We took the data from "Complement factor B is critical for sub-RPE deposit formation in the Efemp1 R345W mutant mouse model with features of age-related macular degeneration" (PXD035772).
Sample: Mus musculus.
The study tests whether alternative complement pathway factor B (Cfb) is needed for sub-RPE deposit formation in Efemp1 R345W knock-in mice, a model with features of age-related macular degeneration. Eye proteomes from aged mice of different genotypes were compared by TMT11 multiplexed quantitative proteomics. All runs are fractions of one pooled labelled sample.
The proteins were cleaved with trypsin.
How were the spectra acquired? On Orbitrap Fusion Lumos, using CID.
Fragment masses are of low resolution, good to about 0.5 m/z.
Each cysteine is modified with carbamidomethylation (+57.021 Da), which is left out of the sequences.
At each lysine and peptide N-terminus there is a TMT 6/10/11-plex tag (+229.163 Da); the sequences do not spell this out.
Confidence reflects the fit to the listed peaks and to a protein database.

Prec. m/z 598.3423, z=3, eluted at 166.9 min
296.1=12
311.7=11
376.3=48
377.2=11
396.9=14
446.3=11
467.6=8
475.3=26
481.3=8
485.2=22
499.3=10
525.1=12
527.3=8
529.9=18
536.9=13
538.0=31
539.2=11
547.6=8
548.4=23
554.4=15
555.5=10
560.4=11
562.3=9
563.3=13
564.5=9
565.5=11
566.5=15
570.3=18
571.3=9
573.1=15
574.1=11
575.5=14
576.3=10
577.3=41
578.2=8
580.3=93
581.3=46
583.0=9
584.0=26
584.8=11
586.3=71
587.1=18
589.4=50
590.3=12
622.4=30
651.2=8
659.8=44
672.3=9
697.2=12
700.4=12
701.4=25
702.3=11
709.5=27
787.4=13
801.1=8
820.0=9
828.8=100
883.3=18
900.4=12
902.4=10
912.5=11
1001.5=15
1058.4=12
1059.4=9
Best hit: LLSDEDVGLM(ox)VK
Confidence: probable
Modified residues: oxidation on M10
Formula: C73[13C]8H139N15[15N]2O25S
Monoisotopic mass: 1792.0058 Da
Precursor mass error: -0.4 ppm
Share of listed intensity explained: 32%
Bond coverage: 7 of 11
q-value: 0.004
Protein match: Neutrophil cytosol factor 4 (Ncf4, P97369)
Species: Mus musculus
Measured neutral mass: 1792.005 Da
Residues whose order the peaks leave open: L1-E5
Peak annotations:
296.1=12 [?]
311.7=11 [?]
376.3=48 [y1]
377.2=11 [y1 13C]
396.9=14 [y5++]
446.3=11 [y6++]
467.6=8 [?]
475.3=26 [y2]
481.3=8 [?]
485.2=22 [?]
499.3=10 [?]
525.1=12 [?]
527.3=8 [?]
529.9=18 [b8++]
536.9=13 [?]
538.0=31 [?]
539.2=11 [?]
547.6=8 [?]
548.4=23 [?]
554.4=15 [?]
555.5=10 [?]
560.4=11 [?]
562.3=9 [?]
563.3=13 [?]
564.5=9 [?]
565.5=11 [?]
566.5=15 [?]
570.3=18 [?]
571.3=9 [?]
573.1=15 [?]
574.1=11 [?]
575.5=14 [?]
576.3=10 [?]
577.3=41 [b9-H2O++]
578.2=8 [?]
580.3=93 [?]
581.3=46 [?]
583.0=9 [?]
584.0=26 [?]
584.8=11 [?]
586.3=71 [b9++]
587.1=18 [?]
589.4=50 [?]
590.3=12 [?]
622.4=30 [y3]
651.2=8 [?]
659.8=44 [b10++]
672.3=9 [?]
697.2=12 [?]
700.4=12 [?]
701.4=25 [?]
702.3=11 [?]
709.5=27 [b11++]
787.4=13 [b5]
801.1=8 [?]
820.0=9 [?]
828.8=100 [?]
883.3=18 [?]
900.4=12 [?]
902.4=10 [b6]
912.5=11 [?]
1001.5=15 [b7]
1058.4=12 [b8]
1059.4=9 [b8 13C]